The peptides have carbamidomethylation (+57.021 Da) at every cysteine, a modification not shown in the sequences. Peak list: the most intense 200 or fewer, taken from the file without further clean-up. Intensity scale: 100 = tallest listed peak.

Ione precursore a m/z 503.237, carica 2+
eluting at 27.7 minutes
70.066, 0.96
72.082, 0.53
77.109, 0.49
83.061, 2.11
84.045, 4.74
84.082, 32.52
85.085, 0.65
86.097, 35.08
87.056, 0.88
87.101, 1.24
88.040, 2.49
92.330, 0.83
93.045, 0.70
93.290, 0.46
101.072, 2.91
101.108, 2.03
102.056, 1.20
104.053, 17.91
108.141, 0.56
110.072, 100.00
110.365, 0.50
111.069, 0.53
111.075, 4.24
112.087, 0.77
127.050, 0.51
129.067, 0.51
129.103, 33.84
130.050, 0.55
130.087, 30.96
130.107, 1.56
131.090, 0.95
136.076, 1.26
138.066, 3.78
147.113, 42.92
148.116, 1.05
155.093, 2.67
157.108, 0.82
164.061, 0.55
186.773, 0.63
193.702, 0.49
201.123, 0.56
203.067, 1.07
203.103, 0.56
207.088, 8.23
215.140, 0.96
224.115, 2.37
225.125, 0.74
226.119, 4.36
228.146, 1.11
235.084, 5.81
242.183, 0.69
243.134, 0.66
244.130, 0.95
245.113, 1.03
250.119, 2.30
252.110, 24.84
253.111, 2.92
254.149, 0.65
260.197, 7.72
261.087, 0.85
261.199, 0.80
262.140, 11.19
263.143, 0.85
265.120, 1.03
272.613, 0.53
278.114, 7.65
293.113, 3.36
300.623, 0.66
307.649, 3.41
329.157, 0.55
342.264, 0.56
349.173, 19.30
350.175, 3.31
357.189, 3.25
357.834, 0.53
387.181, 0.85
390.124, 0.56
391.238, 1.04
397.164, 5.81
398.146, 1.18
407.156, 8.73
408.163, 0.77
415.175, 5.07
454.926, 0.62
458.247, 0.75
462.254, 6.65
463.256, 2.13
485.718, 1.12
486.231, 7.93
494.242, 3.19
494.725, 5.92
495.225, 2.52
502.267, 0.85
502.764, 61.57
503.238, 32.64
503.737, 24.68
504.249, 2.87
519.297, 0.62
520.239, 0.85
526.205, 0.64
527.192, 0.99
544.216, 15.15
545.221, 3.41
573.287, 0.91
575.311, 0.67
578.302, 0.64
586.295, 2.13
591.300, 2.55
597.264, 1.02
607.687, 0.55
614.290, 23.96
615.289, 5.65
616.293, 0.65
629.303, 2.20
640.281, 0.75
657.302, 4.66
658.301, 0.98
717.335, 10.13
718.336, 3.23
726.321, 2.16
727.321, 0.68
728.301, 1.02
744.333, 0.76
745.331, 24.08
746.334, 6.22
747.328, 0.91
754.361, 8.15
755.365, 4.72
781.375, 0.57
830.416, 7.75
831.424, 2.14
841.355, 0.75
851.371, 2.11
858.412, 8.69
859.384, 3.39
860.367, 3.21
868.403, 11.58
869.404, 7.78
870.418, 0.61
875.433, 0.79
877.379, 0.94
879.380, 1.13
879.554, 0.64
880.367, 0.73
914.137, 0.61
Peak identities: imm(H) at 110.07, y1 at 147.11, imm(L/I) at 86.10, y1-H2O at 129.10, parent^2+ at 503.24, imm(K-NH3) at 84.08, y1-NH3 at 130.09, b2 at 252.11, parent^2+ iso1 at 503.74, y3 at 349.17, b4 at 544.22, y7 at 868.40, y2 at 262.14, int(NYE) at 407.16, y6 at 754.36, y7 iso1 at 869.40, int(NY) at 278.11, y4 at 462.25, parent-NH3^2+ at 494.73, b3-H2O at 397.16, b2-NH3 at 235.08, b3 at 415.18, imm(E-H2O) at 84.05, y6 iso1 at 755.37, b5 at 657.30, imm(H) iso1 at 111.08, b4 iso1 at 545.22, int(YE) at 293.11, y3 iso1 at 350.18, b2 iso1 at 253.11, y5 at 591.30, parent-NH3^2+ iso1 at 495.23, imm(D) at 88.04, a2 at 224.12, int(NY-CO) at 250.12, a5 at 629.30, b6-H2O at 726.32, y4 iso1 at 463.26, imm(K) at 101.11, y1-H2O iso1 at 130.11, imm(Y) at 136.08, imm(L/I) iso1 at 87.10, imm(E) at 102.06, b3-NH3 at 398.15, int(SD) at 203.07, y1 iso1 at 148.12, y2-NH3 at 245.11, int(YE-CO) at 265.12, b4-NH3 at 527.19, b5 iso1 at 658.30, int(EI-CO) at 215.14, y2-H2O at 244.13, y1-NH3 iso1 at 131.09, y5-H2O at 573.29, imm(N) at 87.06, y2 iso1 at 263.14, a3 at 387.18, int(NYEI) at 520.24, int(NYE) iso1 at 408.16, b6 at 744.33, b7-H2O at 841.36, int(EI-H2O) at 225.13, b6-H2O iso1 at 727.32, int(EI) at 243.13, imm(K-NH3) iso1 at 85.09, b4-H2O at 526.21, int(IS) at 201.12, b5^2+ at 329.16, b4^2+ at 272.61
Possible peptides:
* HNYEISDK (99%)
Order not fixed by the main ion series: none

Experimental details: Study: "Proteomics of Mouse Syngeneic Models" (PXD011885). The sample was sourced from Mus musculus. The protein sample was treated with trypsin for digestion. The fragmentation method was HCD, and the measurements were made on Q Exactive.